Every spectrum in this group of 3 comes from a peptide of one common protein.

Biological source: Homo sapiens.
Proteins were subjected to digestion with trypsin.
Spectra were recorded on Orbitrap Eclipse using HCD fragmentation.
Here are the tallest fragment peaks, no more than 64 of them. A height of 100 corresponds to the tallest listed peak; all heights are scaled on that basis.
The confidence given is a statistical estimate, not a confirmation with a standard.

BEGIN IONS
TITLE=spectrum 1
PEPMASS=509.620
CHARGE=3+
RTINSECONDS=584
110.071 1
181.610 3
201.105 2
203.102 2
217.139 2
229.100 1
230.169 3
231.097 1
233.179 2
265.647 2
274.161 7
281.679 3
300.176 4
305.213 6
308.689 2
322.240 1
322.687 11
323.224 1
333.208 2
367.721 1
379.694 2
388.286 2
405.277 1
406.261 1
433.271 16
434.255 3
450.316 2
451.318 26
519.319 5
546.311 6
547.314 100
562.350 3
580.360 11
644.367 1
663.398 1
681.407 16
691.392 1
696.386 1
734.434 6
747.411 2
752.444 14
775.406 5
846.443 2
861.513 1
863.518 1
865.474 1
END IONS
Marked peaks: 451.318 y1 | 580.360 y2 | 681.407 y3 | 752.444 y4 | 433.271 b1 | 547.314 b2 | 644.367 b3 | 775.406 b4 | 846.443 b5 | 562.350 y2-H2O | 281.679 y2-H2O²⁺ | 663.398 y3-H2O | 734.434 y4-H2O | 367.721 y4-H2O²⁺ | 865.474 y5-H2O | 405.277 a1 | 519.319 a2 | 747.411 a4 | 201.105 int(PM-CO) | 203.102 int(TE-CO) | 229.100 int(PM) | 231.097 int(TE) | 305.213 cleaved tag
Leading candidate: (+304.21)-QNPMATEK(+304.21) [confident, 99%]

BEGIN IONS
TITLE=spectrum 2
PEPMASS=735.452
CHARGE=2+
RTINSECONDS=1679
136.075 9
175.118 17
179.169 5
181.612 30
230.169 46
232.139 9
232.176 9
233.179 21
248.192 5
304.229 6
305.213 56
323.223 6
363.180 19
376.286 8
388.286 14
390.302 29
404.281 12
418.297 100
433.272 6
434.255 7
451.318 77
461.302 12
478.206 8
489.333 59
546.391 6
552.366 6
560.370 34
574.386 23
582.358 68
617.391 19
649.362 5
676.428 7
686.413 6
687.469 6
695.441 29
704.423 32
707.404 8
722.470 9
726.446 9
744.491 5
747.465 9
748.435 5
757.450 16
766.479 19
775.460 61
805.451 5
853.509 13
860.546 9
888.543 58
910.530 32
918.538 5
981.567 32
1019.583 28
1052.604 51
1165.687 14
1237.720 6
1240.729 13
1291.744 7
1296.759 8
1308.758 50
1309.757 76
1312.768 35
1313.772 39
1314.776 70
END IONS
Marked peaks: 451.318 y1 | 582.358 y2 | 695.441 y3 | 766.479 y4 | 853.509 y5 | 910.530 y6 | 981.567 y7 | 1052.604 y8 | 418.297 b1 | 489.333 b2 | 560.370 b3 | 617.391 b4 | 704.423 b5 | 775.460 b6 | 888.543 b7 | 1019.583 b8 | 686.413 b5-H2O | 757.450 b6-H2O | 390.302 a1 | 676.428 a5 | 747.465 a6 | 860.546 a7 | 726.446 prec-H2O²⁺ | 305.213 cleaved tag
Leading candidate: (+304.21)-LAAGSAIMK(+304.21) [confident, 99%]

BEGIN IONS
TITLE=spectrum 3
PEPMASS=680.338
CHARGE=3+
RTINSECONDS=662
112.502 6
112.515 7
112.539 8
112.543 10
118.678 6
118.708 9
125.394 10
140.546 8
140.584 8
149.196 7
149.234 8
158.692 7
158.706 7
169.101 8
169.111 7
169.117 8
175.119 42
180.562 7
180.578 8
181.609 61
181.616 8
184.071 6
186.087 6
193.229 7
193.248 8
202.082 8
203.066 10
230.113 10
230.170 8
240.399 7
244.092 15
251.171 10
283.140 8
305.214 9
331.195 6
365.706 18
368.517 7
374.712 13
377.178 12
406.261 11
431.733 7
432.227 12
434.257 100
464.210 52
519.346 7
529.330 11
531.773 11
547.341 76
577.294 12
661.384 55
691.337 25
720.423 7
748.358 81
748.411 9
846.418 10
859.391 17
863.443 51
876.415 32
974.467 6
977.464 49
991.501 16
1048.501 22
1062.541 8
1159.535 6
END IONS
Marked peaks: 175.119 y1 | 377.178 y3 | 464.210 y4 | 577.294 y5 | 691.337 y6 | 748.358 y7 | 876.415 y8 | 977.464 y9 | 1048.501 y10 | 434.257 b1 | 547.341 b2 | 661.384 b3 | 748.411 b4 | 863.443 b5 | 991.501 b6 | 1062.541 b7 | 180.578 y3-NH3²⁺ | 859.391 y8-NH3 | 1159.535 y11-NH3 | 529.330 b2-H2O | 846.418 b5-NH3 | 974.467 b6-NH3 | 406.261 a1 | 519.346 a2 | 720.423 a4 | 184.071 int(NS-H2O) | 186.087 int(QG) | 202.082 int(NS) | 203.066 int(SD) | 230.113 int(TQ) | 244.092 int(DQ) | 305.214 cleaved tag
Leading candidate: (+304.21)-EINSDQATQGNISSDR [confident, 99%]

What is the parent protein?
Sister chromatid cohesion protein PDS5 homolog A (PDS5A, Q29RF7).

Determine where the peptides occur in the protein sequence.
LAAGSAIMK (890-898), QNPMATEK (985-992), EINSDQATQGNISSDR (1220-1235).

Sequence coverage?
Coverage 2% (33/1337 residues).